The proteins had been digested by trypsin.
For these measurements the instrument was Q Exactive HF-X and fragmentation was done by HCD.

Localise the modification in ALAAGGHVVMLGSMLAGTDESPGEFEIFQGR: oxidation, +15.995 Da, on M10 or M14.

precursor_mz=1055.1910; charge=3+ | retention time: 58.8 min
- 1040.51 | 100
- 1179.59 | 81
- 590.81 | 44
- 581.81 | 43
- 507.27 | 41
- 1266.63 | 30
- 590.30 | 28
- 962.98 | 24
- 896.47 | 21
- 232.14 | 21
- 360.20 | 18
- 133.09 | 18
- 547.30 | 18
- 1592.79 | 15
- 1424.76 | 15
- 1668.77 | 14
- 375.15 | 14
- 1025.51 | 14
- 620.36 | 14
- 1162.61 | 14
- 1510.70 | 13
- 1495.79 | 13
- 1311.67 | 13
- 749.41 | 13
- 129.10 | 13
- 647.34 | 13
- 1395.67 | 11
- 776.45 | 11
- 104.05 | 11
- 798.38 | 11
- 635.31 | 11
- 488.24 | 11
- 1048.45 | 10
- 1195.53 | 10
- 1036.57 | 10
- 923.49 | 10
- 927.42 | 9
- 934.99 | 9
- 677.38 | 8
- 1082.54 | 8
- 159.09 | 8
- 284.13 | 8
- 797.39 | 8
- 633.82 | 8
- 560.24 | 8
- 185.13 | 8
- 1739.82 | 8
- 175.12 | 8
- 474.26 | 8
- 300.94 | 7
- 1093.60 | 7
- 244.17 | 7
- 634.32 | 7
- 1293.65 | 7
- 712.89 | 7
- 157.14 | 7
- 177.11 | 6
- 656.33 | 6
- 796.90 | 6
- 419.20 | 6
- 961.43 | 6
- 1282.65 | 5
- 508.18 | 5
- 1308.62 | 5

The position is M10, as in ALAAGGHVVM[Oxidation]LGSMLAGTDESPGEFEIFQGR. It is M10, and not M14, that fits b12++ at 547.30, b13++ at 590.81 and b11 at 1036.57.

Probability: 0.99
Fragment annotation: 104.05 immonium M; 157.14 a2; 175.12 y1; 185.13 b2; 232.14 y2; 284.13 internal-PGE; 360.20 y3; 507.27 y4; 547.30 b12++; 560.24 internal-PGEFE; 581.81 b13-H2O++; 590.30 y10++; 590.81 b13++; 620.36 y5; 633.82 y11++; 647.34 b14-H2O++; 656.33 b14++; 677.38 b8; 712.89 b15++; 749.41 y6; 776.45 b9; 896.47 y7; 923.49 b10; 1025.51 y8; 1036.57 b11; 1082.54 y9; 1093.60 b12; 1162.61 b13-H2O; 1179.59 y10; 1266.63 y11; 1311.67 b14; 1395.67 y12; 1424.76 b15; 1495.79 b16; 1510.70 y13; 1668.77 y15; 1739.82 y16